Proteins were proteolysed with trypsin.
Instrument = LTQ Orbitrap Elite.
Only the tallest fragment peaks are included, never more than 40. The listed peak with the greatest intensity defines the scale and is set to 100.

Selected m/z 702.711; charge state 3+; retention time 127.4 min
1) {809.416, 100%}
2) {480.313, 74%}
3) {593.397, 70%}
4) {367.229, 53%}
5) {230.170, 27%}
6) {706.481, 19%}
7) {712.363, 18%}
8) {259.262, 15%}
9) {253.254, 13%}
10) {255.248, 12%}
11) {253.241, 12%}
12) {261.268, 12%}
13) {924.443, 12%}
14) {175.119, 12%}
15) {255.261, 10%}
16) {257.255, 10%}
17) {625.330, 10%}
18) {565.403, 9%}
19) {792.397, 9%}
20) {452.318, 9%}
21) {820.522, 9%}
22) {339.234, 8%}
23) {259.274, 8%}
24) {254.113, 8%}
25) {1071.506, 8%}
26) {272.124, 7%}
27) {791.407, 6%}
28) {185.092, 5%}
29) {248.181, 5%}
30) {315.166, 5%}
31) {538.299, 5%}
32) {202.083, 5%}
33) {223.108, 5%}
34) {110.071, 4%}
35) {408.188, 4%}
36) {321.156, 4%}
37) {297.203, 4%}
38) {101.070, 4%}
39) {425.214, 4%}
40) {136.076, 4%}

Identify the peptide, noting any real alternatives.
[TMT6plex]-HLLINSQFDPSSLSYR
Confidence in the match: secure, 99%

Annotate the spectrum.
ion	m/z
immonium Q	101.070
immonium H	110.071
immonium Y	136.076
y1	175.119
internal-PS	185.092
internal-NS	202.083
intact tag	230.170
internal-PSS-H2O	254.113
internal-PSS	272.124
b3^2	297.203
internal-INS	315.166
y2-NH3	321.156
a1	339.234
b1	367.229
y3-NH3	408.188
y3	425.214
a2	452.318
b2	480.313
y4	538.299
a3	565.403
b3	593.397
y5	625.330
b4	706.481
y6	712.363
y7-H2O	791.407
y7	809.416
b5	820.522
y8	924.443
y9	1071.506